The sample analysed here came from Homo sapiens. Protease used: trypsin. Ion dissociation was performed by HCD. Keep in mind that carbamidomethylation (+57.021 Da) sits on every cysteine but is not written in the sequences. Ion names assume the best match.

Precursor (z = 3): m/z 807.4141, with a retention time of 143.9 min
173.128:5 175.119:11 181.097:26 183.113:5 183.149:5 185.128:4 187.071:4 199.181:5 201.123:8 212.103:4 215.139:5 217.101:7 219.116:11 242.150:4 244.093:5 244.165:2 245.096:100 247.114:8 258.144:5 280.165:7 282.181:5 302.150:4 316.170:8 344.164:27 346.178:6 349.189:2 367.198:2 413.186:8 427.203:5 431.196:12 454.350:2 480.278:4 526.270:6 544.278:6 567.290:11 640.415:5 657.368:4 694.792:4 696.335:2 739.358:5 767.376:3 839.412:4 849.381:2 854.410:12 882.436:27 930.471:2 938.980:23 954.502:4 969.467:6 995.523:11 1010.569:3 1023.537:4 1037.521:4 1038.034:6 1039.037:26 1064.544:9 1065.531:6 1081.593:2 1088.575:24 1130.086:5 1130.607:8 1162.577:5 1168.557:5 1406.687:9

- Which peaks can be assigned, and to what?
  [(173.128, "SL-CO internal"), (175.119, "y1"), (181.097, "b2-CH4SO"), (183.113, "SL-H2O internal"), (201.123, "SL internal"), (217.101, "a2"), (245.096, "b2"), (258.144, "LGS internal"), (280.165, "b3-CH4SO"), (316.170, "a3"), (344.164, "b3"), (367.198, "b4-CH4SO"), (413.186, "b4-H2O"), (431.196, "b4"), (526.270, "b5-H2O"), (544.278, "b5"), (567.290, "y5"), (657.368, "b6"), (696.335, "y6"), (767.376, "y7"), (854.410, "y8"), (882.436, "y18++"), (930.471, "y19-NH3++"), (938.980, "y19++"), (995.523, "y20++"), (1039.037, "y21++"), (1064.544, "y10"), (1088.575, "y22++"), (1406.687, "y14")]

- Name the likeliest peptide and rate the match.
  PM[Oxidation]VSLLGSGRPTGSPLSAEFSGTR
Confidence: 99%

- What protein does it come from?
  Tensin-3 (TNS3, Q68CZ2), residues 956 to 979.

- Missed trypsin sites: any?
  None.